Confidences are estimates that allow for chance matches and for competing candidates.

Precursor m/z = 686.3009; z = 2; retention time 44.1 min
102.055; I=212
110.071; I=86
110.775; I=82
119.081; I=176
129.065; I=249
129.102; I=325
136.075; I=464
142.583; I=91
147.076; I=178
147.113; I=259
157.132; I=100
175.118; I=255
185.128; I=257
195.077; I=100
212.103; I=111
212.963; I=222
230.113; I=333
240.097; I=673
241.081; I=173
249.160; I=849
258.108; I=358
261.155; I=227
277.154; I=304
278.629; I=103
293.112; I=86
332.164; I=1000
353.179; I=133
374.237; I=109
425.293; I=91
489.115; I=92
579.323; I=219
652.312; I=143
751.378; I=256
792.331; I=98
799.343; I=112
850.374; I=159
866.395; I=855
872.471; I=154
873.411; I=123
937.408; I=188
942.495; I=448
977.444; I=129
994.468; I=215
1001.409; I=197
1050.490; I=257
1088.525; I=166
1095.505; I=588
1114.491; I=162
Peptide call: EQLSDM[Oxidation]MM[Oxidation]LNK, uncertain, 60%; alternatively EQLSDM[Oxidation]M[Oxidation]MLNK, outside chance, 35%
Same sequence; the site is what is uncertain.
Source protein: Ras GTPase-activating-like protein IQGAP1 (IQGAP1, A0A3Q1MIB0); Residues: 943-953; Protein's organism: Bos taurus; Measured neutral mass: 1370.587 Da
Labelled peaks for the first candidate:
102.055  a1
129.102  y1-H2O
147.113  y1
230.113  a2
240.097  b2-H2O
241.081  b2-NH3
258.108  b2
261.155  y2
353.179  b3-H2O
374.237  y3
652.312  y5
799.343  y6
850.374  y7-CH4SO
937.408  y8-CH4SO
1001.409  y8
1050.490  y9-CH4SO
1114.491  y9

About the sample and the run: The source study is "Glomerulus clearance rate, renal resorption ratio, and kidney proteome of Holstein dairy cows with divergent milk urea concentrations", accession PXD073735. The origin of the sample is Bos taurus. Sample conditions: strain: German Holstein; material: kidney cortex and medulla; medium: total mixed ration, 15% crude protein. Cleavage enzyme: trypsin. The spectra were recorded on Q Exactive HF.